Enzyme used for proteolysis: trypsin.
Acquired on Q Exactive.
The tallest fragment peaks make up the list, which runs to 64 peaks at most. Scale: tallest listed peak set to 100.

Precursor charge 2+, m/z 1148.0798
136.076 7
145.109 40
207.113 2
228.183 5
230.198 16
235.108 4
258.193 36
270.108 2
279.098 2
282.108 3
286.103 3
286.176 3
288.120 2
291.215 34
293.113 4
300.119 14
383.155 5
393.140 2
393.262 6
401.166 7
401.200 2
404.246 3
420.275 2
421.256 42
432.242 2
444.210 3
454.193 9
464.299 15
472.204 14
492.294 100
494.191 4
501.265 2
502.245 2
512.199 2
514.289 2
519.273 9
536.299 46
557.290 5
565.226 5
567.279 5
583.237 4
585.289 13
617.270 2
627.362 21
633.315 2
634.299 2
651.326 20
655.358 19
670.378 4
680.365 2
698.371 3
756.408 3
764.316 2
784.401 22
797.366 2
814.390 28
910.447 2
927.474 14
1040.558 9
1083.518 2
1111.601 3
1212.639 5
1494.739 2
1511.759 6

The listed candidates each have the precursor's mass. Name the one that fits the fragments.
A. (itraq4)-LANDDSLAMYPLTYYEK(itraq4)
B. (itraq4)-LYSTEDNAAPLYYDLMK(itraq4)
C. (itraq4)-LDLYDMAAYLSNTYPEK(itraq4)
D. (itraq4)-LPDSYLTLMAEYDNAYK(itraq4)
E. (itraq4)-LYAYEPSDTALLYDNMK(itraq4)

(itraq4)-LYAYEPSDTALLYDNMK(itraq4), listed as E.

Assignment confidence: 99%
Ion assignments: 136.076 = Y immonium, 145.109 = cleaved tag, 207.113 = internal YA-28, 230.198 = a1, 235.108 = internal YA, 258.193 = b1, 270.108 = internal DTA-18, 279.098 = internal YD, 282.108 = internal PSD-18, 286.176 = internal TAL, 288.120 = internal DTA, 291.215 = y1, 293.113 = internal YE, 300.119 = internal PSD, 393.140 = internal YDN, 393.262 = a2, 401.166 = internal PSDT, 404.246 = y2-18, 421.256 = b2, 464.299 = a3, 472.204 = internal PSDTA, 492.294 = b3, 519.273 = y3-17, 536.299 = y3, 585.289 = internal PSDTAL, 627.362 = a4, 633.315 = y4-18, 634.299 = y4-17, 651.326 = y4, 655.358 = b4, 756.408 = a5, 784.401 = b5, 797.366 = y5-17, 814.390 = y5, 910.447 = y6-17, 927.474 = y6, 1040.558 = y7, 1083.518 = b8, 1111.601 = y8, 1212.639 = y9, 1494.739 = y12-17, 1511.759 = y12